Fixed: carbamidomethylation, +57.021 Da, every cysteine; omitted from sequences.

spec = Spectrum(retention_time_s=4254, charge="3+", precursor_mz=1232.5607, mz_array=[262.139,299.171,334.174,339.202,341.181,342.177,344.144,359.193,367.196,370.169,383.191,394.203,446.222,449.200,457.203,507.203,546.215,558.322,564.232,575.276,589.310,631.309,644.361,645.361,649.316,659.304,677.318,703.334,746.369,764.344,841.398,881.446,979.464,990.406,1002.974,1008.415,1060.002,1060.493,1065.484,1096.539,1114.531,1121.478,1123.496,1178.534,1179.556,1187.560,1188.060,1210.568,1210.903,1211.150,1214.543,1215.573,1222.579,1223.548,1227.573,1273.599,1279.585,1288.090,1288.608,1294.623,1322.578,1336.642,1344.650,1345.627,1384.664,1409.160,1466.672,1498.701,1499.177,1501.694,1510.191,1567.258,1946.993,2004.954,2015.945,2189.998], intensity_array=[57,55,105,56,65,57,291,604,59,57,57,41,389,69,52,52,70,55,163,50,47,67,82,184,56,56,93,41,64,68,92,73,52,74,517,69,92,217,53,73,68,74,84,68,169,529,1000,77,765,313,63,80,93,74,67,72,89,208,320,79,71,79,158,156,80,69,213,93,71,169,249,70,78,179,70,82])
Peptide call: GYLDDLSDELNSPSANPNIEEESREFTNLSPDK [99%]
Mods: none
Elemental formula: C156H239N41O63
Share of listed intensity explained: 59%
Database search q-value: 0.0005
Source protein: Uncharacterized protein (PTTT1_LOCUS26358, A0A8J9TNL5)
Residues: 36-68
Protein's organism: Phaeodactylum tricornutum
Neutral mass: 3694.660 Da
Matched peaks: {"y2": 262.139, "y3": 359.193, "y4": 446.222, "y17": 2004.954, "y17(2+)": 1002.974, "y18(2+)": 1060.002, "y19": 2189.998, "y21(2+)": 1187.560, "y23(2+)": 1288.090, "y24(2+)": 1344.650, "y25(2+)": 1409.160, "y26(2+)": 1466.672, "y27(2+)": 1510.191, "b3": 334.174, "b4": 449.200, "b5": 564.232, "b6": 677.318, "b7": 764.344, "b9": 1008.415, "b10": 1121.478, "b12": 1322.578, "b19": 2015.945, "y3-18": 341.181, "y12-17(2+)": 703.334, "y21-18(2+)": 1178.534, "y22-17(2+)": 1222.579, "y23-17(2+)": 1279.585, "y27-17(2+)": 1501.694, "b5-18": 546.215, "b6-18": 659.304, "b9-18": 990.406, "a6": 649.316, "int LDD": 344.144, "int PSAN": 370.169, "y21(2+) isotope": 1188.060}

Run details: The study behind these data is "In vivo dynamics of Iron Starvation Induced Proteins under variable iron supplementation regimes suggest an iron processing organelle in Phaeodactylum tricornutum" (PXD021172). Organism of origin: Phaeodactylum tricornutum. Recorded for this sample: material: cells. Digested with trypsin. Which instrument? Q Exactive Plus.